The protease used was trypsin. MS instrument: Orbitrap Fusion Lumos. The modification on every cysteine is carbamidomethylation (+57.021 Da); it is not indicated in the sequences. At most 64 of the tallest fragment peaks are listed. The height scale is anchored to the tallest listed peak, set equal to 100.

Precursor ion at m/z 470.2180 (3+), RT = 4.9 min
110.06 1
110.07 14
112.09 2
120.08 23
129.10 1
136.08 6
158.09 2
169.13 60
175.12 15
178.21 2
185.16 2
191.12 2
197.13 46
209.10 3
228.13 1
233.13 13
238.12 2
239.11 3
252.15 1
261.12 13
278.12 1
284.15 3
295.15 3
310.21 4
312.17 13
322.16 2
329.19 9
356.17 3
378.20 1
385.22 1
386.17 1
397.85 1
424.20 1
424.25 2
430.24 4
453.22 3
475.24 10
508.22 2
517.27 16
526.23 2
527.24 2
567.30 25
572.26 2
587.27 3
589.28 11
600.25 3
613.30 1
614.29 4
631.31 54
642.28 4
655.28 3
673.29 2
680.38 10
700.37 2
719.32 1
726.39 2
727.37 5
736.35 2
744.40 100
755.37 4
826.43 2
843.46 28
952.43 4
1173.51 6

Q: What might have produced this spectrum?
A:
1. FAHTSEFNYHR - 99%

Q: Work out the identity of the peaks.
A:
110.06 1 ?
110.07 14 immonium H
112.09 2 immonium R-NH3
120.08 23 immonium F
129.10 1 ?
136.08 6 immonium Y
158.09 2 y1-NH3
169.13 60 ?
175.12 15 y1
178.21 2 ?
185.16 2 ?
191.12 2 a2
197.13 46 ?
209.10 3 ?
228.13 1 ?
233.13 13 ?
238.12 2 y3²⁺
239.11 3 ?
252.15 1 ?
261.12 13 ?
278.12 1 ?
284.15 3 ?
295.15 3 y4²⁺
310.21 4 ?
312.17 13 ?
322.16 2 ?
329.19 9 ?
356.17 3 b3
378.20 1 ?
385.22 1 ?
386.17 1 ?
397.85 1 ?
424.20 1 y6-H2O²⁺
424.25 2 ?
430.24 4 ?
453.22 3 ?
475.24 10 y3
508.22 2 ?
517.27 16 ?
526.23 2 b5-H2O
527.24 2 y8²⁺
567.30 25 ?
572.26 2 y4-NH3
587.27 3 ?
589.28 11 y4
600.25 3 ?
613.30 1 ?
614.29 4 ?
631.31 54 ?
642.28 4 ?
655.28 3 b6-H2O
673.29 2 b6
680.38 10 ?
700.37 2 ?
719.32 1 y5-NH3
726.39 2 ?
727.37 5 ?
736.35 2 y5
744.40 100 ?
755.37 4 ?
826.43 2 ?
843.46 28 ?
952.43 4 y7
1173.51 6 y9-NH3

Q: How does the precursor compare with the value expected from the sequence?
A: Taking 470.2179 as the calculated m/z, the error equals +0.1 ppm.

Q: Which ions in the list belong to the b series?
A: b3 and b6.